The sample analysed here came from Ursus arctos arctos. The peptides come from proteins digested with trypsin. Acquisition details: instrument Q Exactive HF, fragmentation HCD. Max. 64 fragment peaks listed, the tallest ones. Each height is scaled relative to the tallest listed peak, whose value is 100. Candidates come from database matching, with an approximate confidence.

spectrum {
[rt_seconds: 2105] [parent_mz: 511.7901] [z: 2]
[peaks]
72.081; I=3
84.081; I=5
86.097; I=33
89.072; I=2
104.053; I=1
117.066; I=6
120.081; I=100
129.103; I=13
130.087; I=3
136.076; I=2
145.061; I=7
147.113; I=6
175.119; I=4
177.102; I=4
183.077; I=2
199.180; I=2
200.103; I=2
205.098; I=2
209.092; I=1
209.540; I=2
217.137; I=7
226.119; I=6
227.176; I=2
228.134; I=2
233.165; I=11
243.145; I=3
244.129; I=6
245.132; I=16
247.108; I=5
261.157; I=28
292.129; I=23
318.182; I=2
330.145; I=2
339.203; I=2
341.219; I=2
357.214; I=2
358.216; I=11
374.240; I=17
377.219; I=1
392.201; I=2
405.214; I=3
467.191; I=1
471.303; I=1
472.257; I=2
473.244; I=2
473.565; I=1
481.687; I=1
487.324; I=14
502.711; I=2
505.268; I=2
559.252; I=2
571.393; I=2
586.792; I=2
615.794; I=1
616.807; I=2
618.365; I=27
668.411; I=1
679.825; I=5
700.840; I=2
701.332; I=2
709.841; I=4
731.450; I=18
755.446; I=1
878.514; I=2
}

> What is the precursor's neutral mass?
Using (m/z − 1.00728) × 2, the mass is 1021.566 Da.

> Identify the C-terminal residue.
Residue: lysine (K).

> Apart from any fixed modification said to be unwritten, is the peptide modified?
Nope.

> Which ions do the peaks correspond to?
y1	147.11
y2	261.16
y3	374.24
y4	487.32
y5	618.37
y6	731.45
y7	878.51
b2	145.06
b3	292.13
b4	405.21
y1-18	129.10
y1-17	130.09
y2-18	243.15
y2-17	244.13
y3-17	357.21
a2	117.07
a4	377.22
internal GF-28	177.10
internal LL-28	199.18
internal GF	205.10
internal LM-28	217.14
internal LL	227.18
internal LN	228.13
internal LM	245.13
internal GFL	318.18
internal LLN	341.22
internal LML	358.22
internal FLM	392.20
internal LMLL	471.30
internal MLLN	472.26
K-17 immonium	84.08
L/I immonium	86.10
M immonium	104.05
F immonium	120.08

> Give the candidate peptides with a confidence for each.
- SGFLMLLNK | 99%

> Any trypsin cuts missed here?
No missed cleavages.